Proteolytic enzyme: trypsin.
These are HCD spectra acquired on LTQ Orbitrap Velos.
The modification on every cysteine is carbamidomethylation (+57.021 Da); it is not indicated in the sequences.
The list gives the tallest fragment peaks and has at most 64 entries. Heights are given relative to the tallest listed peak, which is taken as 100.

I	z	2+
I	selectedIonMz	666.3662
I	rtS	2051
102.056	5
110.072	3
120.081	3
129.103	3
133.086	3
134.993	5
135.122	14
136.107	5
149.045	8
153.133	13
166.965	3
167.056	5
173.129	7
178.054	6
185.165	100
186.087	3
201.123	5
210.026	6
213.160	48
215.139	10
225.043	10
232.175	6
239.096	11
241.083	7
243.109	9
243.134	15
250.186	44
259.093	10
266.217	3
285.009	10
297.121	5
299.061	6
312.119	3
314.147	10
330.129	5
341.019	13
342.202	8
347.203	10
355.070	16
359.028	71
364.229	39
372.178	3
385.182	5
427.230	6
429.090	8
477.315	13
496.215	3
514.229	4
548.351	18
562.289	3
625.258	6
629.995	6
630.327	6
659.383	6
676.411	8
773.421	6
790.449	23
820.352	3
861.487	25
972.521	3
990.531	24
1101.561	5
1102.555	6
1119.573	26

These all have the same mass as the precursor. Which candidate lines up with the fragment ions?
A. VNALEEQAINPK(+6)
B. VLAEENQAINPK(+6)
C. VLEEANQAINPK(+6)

C

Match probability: 99%
Ion assignments:
185.165: a(2)
213.160: b(2)
250.186: y(2)
364.229: y(3)
1119.573: y(10)
861.487: y(8)
990.531: y(9)
790.449: y(7)
548.351: y(5)
243.134: int(LE)
135.122: y(1)-H2O
477.315: y(4)
153.133: y(1)
314.147: int(ANQ)
215.139: int(LE-CO)
347.203: y(3)-NH3
259.093: int(EE)
243.109: int(NQ)
676.411: y(6)
342.202: b(3)
241.083: int(EE-H2O)
659.383: y(6)-NH3
773.421: y(7)-NH3
1102.555: y(10)-NH3
427.230: int(NQAI)
232.175: y(2)-H2O
1101.561: y(10)-H2O
330.129: int(EEA)
102.056: Imm-E
136.107: y(1)-NH3
385.182: int(ANQA)
312.119: int(EEA-H2O)
372.178: int(LEE)
972.521: y(9)-H2O
186.087: int(AN)